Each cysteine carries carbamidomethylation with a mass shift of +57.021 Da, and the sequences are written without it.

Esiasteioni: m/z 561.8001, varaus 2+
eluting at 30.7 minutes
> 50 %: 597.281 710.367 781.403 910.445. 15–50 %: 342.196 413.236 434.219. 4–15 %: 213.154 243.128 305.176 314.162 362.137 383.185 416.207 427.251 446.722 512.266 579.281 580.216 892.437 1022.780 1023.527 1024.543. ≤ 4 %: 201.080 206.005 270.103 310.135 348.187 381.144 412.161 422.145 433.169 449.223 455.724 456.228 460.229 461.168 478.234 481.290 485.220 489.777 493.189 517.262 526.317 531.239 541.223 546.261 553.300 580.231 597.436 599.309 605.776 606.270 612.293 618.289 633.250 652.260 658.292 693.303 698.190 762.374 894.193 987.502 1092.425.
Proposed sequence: VLEAIYESAK
Assignment confidence: 0.99
Modified residues: none | Molecular formula: C51H83N11O17 | Monoisotopic mass: 1121.5968 Da | Matched intensity: 77% | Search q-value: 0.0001 | Order taken from the database: S8-K10
Ion assignments: y8 at 910.445; y7 at 781.403; y5 at 597.281; y6 at 710.367; b4 at 413.236; b3 at 342.196; y4 at 434.219; y8-18 at 892.437; y3 at 305.176; y9 at 1023.527; b2 at 213.154; internal-LEAI at 427.251; y8-18^2+ at 446.722; y4-18 at 416.207; y9^2+ at 512.266; y5-18 at 579.281; b5 at 526.317; internal-AIY at 348.187; y8^2+ at 455.724

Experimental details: Cleaved with trypsin.